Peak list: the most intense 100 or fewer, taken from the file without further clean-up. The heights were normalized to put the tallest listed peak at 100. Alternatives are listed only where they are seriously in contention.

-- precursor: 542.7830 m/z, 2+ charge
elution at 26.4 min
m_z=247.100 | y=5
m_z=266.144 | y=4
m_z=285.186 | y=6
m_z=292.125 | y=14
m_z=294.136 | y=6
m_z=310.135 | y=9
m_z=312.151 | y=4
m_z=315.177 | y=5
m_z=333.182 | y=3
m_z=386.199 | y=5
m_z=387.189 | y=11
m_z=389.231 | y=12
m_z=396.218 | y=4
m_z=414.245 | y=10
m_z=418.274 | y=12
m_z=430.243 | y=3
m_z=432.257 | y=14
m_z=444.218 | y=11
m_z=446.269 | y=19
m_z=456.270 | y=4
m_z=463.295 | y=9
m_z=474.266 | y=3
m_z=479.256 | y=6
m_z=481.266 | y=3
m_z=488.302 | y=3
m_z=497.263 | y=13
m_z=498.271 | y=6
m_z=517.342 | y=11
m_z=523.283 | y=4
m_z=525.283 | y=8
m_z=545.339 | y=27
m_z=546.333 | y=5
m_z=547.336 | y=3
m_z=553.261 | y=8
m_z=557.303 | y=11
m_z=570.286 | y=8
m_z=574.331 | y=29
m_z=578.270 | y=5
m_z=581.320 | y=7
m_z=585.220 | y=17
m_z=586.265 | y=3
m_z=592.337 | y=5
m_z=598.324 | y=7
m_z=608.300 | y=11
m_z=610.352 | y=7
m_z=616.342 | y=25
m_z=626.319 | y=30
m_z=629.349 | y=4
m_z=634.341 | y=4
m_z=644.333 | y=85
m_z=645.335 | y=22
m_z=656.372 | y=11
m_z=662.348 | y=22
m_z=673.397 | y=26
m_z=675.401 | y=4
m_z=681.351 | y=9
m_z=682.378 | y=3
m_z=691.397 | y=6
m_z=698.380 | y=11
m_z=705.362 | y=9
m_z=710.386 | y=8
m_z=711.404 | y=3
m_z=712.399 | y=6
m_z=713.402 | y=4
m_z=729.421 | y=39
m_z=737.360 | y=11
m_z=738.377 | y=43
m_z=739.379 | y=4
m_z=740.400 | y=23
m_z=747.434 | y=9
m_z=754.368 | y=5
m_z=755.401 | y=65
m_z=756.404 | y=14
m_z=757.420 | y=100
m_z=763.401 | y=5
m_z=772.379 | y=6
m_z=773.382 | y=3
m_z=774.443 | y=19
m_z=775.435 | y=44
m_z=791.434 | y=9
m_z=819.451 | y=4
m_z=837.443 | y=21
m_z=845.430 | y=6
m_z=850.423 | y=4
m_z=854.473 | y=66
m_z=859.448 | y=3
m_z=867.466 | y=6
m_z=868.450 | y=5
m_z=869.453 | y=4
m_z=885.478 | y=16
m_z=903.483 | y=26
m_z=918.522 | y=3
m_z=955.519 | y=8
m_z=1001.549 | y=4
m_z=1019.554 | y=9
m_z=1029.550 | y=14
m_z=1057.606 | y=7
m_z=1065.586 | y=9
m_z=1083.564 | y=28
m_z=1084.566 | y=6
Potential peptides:
1. ETVGKFIQY [secure]
PTMs: none
Theoretical neutral mass: 1083.5601 Da
Error: -7.9 ppm
Bonds covered: 8 of 8
Protein: Glycerol-3-phosphate acyltransferase 1, mitochondrial (GPAM, Q9HCL2)
Protein positions: 645-653
Protein's organism: Homo sapiens
Observed mass: 1083.551 Da
Residues the ladder does not order: none
Fragment matches: 310.135 is y2+ +QY, 570.286 is y4+ +FI, 698.380 is y5+ +K, 755.401 is y6+ +G, 854.473 is y7+ +V, 955.519 is y8+ +T, 387.189 is b4+, 662.348 is b6+ +KF, 775.435 is b7+ +I, 903.483 is b8+ +Q, 292.125 is y2-H2O+, 553.261 is y4-NH3+, 681.351 is y5-NH3+, 738.377 is y6-NH3+, 837.443 is y7-NH3+, 312.151 is b3-H2O+, 497.263 is b5-H2O+, 644.333 is b6-H2O+, 757.420 is b7-H2O+, 885.478 is b8-H2O+, 747.434 is a7+, 1084.566 is prec+, 285.186 is VGK internal, 432.257 is VGKF internal, 446.269 is GKFI internal, 498.271 is b5-H2O+ 13C, 645.335 is b6-H2O+ 13C, 739.379 is y6-NH3+ 13C, 756.404 is y6+ 13C

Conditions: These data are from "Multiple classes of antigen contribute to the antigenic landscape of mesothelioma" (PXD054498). The material is from Homo sapiens. The study maps the HLA class I immunopeptidome of mesothelioma to find candidate vaccine antigens such as cancer-testis antigens, endogenous retrovirus peptides and modified peptides. This deposit holds four pleural effusion cell samples, one per patient with epithelioid mesothelioma, each analysed once; there is no control group. A protease was not used on the sample before the peptides were measured. The peptides were measured on Bruker Daltonics timsTOF series.